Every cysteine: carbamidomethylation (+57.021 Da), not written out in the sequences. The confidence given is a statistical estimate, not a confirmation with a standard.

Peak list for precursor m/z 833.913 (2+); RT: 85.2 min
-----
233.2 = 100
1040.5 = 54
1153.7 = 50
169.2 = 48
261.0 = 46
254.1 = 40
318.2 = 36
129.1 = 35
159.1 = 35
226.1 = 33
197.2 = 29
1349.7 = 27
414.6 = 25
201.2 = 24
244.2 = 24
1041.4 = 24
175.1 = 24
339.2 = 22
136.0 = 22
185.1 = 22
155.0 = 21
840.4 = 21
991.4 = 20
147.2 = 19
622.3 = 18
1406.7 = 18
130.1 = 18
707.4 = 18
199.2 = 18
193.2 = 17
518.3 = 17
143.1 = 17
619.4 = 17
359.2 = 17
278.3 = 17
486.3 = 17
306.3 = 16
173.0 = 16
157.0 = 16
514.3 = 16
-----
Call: M[Oxidation]IGPVIAEFASQEMK, firm
Molecular formula: C73H119N17O23S2
Species: Mycolicibacterium smegmatis
Observed mass: 1665.811 Da
Marked peaks:
-----
233.2 = 100 "a_2"
1040.5 = 54 "y_9"
1153.7 = 50 "y_10"
169.2 = 48 "?"
261.0 = 46 "b_2"
254.1 = 40 "?"
318.2 = 36 "b_3"
129.1 = 35 "y_1-H2O"
159.1 = 35 "?"
226.1 = 33 "?"
197.2 = 29 "?"
1349.7 = 27 "y_12"
414.6 = 25 "?"
201.2 = 24 "?"
244.2 = 24 "b_2-NH3"
1041.4 = 24 "y_9 M+1"
175.1 = 24 "?"
339.2 = 22 "?"
136.0 = 22 "?"
185.1 = 22 "?"
155.0 = 21 "?"
840.4 = 21 "y_7"
991.4 = 20 "?"
147.2 = 19 "y_1"
622.3 = 18 "y_5"
1406.7 = 18 "y_13"
130.1 = 18 "?"
707.4 = 18 "?"
199.2 = 18 "?"
193.2 = 17 "?"
518.3 = 17 "y_4-NH3"
143.1 = 17 "?"
619.4 = 17 "?"
359.2 = 17 "?"
278.3 = 17 "y_2"
486.3 = 17 "a_5"
306.3 = 16 "?"
173.0 = 16 "?"
157.0 = 16 "?"
514.3 = 16 "b_5"
-----

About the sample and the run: The sample is from Mycolicibacterium smegmatis. The sample: material: whole cells; medium: Middlebrook 7H9; time: mid-exponential phase (OD600 0.8); genotype: nagA deletion mutant. Proteolytic enzyme: trypsin. Instrument: Orbitrap Fusion. Fragments were measured at unit resolution, so match them within 0.5 m/z.